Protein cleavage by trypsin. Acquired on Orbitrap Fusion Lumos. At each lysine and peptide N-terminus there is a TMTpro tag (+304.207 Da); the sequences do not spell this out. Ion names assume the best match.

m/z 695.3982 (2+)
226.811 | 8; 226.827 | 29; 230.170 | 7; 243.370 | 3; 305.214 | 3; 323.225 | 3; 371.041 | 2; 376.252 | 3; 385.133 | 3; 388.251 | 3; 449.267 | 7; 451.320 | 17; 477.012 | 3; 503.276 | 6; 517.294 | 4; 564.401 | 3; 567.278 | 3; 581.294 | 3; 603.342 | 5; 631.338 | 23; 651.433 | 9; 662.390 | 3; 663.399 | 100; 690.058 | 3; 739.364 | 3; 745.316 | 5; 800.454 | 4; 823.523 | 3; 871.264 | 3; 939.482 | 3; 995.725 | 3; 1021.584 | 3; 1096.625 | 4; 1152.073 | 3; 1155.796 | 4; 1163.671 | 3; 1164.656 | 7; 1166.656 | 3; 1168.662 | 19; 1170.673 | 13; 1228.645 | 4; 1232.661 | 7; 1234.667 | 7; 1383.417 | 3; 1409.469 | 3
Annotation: 663.399 [precursor-CH4SO++]; 451.320 [y(1)]; 651.433 [y(3)]; 503.276 [b(2)-CH4SO]; 739.364 [b(4)]; 823.523 [y(5)]; 567.278 [b(2)]; 939.482 [b(6)]; 305.214 [cleaved tag]; 564.401 [y(2)]
Peptide matches:
  M[Oxidation]DATSLK, probability 90%
PTMs: oxidation on M1 | Elemental formula: C47[13C]14H106N10[15N]4O19S | Monoisotopic mass: 1388.7830 Da | Precursor mass error: -0.9 ppm | Order taken from the database: M1-D2, A3-T4